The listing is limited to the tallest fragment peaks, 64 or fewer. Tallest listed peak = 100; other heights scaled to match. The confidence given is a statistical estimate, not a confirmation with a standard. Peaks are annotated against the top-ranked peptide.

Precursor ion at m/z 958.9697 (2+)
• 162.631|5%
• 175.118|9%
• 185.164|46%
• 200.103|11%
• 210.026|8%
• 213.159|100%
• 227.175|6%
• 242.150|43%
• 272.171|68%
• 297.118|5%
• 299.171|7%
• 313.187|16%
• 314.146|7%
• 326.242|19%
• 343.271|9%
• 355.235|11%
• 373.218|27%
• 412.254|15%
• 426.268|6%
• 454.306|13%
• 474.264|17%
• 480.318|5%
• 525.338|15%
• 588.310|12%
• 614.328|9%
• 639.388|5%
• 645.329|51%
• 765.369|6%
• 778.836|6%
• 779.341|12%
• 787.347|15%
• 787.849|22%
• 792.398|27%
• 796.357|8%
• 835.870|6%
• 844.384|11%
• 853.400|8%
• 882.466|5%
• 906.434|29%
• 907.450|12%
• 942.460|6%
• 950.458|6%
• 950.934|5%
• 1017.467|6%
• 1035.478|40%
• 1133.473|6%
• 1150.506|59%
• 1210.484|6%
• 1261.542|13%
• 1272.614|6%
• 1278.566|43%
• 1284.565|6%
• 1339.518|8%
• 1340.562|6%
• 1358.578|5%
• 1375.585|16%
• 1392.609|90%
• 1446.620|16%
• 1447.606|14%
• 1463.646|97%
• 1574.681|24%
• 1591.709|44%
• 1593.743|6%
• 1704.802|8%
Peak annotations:
175.118,y1 +R
272.171,y2 +P
373.218,y3 +T
474.264,y4 +T
588.310,y5 +N
645.329,y6 +G
792.398,y7 +F
906.434,y8 +N
1035.478,y9 +E
1150.506,y10 +D
1278.566,y11 +Q
1392.609,y12 +N
1463.646,y13 +A
1591.709,y14 +Q
796.357,y14++
1704.802,y15 +I
213.159,b2 +VL
326.242,b3 +I
454.306,b4 +Q
525.338,b5 +A
882.466,b8 +NQD
1272.614,b11 +ENF
1017.467,y9-H2O
1133.473,y10-NH3
1261.542,y11-NH3
1375.585,y12-NH3
1446.620,y13-NH3
1574.681,y14-NH3
787.347,y14-H2O++
787.849,y14-NH3++
844.384,y15-NH3++
185.164,a2
950.458,precursor-NH3++
200.103,int. QA
227.175,int. LI
242.150,int. IQ
313.187,int. IQA
314.146,int. QAN
355.235,int. LIQ
426.268,int. LIQA
Rank 1: VLIQANQDENFGNTTPR
Confidence: 0.99
Modified residues: none
Intensity explained: 86%
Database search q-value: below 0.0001
Protein: Nuclear pore complex protein (Nup107, G3GY25)
Location: 32-48
Taxon: Cricetulus griseus
Observed mass: 1915.925 Da

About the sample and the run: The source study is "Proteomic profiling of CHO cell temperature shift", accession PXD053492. organism=Cricetulus griseus. Sample details: strain: CHO-K1 (monoclonal antibody producing); material: cells; medium: SFM-II; treatment: temperature shift to 31 °C. Enzyme: trypsin. These are HCD spectra acquired on Orbitrap Eclipse.